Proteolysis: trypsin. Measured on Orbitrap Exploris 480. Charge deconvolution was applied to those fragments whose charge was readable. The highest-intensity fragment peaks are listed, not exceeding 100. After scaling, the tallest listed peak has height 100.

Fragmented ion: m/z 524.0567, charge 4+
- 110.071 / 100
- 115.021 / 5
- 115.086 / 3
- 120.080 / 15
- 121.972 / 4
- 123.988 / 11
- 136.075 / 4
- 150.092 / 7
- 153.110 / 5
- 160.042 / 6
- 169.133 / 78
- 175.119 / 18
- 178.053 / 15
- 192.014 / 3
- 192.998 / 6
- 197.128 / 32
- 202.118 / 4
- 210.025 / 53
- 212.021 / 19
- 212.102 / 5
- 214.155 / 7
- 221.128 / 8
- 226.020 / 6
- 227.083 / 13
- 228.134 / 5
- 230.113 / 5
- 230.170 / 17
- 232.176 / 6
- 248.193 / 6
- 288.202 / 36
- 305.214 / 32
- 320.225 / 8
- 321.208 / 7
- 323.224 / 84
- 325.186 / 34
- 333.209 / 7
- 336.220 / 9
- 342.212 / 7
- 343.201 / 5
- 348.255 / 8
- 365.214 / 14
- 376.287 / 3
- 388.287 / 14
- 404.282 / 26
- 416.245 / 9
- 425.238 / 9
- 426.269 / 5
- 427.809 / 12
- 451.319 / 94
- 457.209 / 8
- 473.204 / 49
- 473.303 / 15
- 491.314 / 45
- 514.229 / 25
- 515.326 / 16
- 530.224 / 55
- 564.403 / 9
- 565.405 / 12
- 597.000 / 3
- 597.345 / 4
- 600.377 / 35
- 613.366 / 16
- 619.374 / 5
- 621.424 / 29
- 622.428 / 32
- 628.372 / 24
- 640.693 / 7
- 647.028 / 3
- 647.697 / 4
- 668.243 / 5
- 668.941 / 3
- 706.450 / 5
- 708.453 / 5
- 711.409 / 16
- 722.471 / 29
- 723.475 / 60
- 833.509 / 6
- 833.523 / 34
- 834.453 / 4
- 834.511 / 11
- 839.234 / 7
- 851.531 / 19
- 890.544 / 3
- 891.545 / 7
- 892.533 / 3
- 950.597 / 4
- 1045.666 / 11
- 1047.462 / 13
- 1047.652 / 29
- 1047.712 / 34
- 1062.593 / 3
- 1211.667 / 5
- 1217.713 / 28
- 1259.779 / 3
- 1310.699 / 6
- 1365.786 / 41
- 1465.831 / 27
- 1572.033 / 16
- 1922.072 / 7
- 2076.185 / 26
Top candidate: (+304.21)-VSHTFGDK(+304.21)PVELR (0.50) or (+304.21)-VSHTFGDK(+304.21)PVEIR (0.50)
Assigned peaks for the first candidate: immonium H at 110.07; b2 at 491.31; y2 at 288.20; a3 at 600.38; intact tag at 305.21; y8 at 1217.71; y10 at 1465.83; b1 at 404.28; b3 at 628.37; y1 at 175.12; b4-H2O at 711.41; y5 at 613.37; immonium F at 120.08; b2-H2O at 473.30; b4++ at 365.21; y6 at 1045.67; a1 at 376.29